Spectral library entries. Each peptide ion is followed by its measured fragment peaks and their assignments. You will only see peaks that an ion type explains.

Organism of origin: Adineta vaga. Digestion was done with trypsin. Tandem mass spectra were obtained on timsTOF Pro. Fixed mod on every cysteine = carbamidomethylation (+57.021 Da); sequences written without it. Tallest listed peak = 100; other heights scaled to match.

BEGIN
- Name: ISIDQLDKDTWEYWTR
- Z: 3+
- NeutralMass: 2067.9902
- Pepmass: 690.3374
# Ion m/z	Relative (%)	label
1955.910	100	y15
1868.879	56	y14
1755.807	50	y13
1640.770	28	y12
1129.580	14	b10
969.953	10	y15-NH3(2+)
969.457	7	y15-H2O(2+)
940.431	26	y6
754.352	41	y5
700.313	8	y10(2+)
625.309	37	y4
565.286	8	b10(2+)
462.247	18	y3
316.153	7	SID internal
296.197	5	b3-H2O
END
Match confidence: very high

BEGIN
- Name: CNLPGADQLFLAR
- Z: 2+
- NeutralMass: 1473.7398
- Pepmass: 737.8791
# Ion m/z	Relative (%)	label
1474.747	6	prec
1200.675	16	y11
1087.591	100	y10
1070.562	2	y10-NH3
990.538	11	y9
933.514	2	y8
862.479	7	y7
747.454	7	y6
619.395	2	y5
613.274	2	b6
582.289	2	PGADQL internal
506.309	4	y4
388.165	18	b3
371.141	1	b3-NH3
370.155	1	b3-H2O
360.171	6	a3
341.145	1	PGAD internal
275.081	17	b2
258.055	2	b2-NH3
END
Match confidence: very high

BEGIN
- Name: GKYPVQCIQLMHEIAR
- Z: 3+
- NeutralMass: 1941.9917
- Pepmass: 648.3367
# Ion m/z	Relative (%)	label
1943.004	62	prec
1885.986	2	y15
1757.886	48	y14
1740.865	3	y14-NH3
1594.821	100	y13
1497.765	10	y12
1398.699	16	y11
1270.638	7	y10
1187.629	2	b10
1110.606	2	y9
1074.542	3	b9
997.525	9	y8
869.468	8	y7
833.401	2	b7
756.382	12	y6
726.358	3	PVQCIQ internal
690.842	5	y11-H2O(2+)
673.365	2	b6
625.343	13	y5
598.302	3	PVQCI internal
545.308	1	b5
488.284	4	y4
485.215	2	PVQC internal
359.241	2	y3
349.187	11	b3
331.178	7	b3-H2O
325.186	2	PVQ internal
321.192	1	a3
END
Match confidence: very high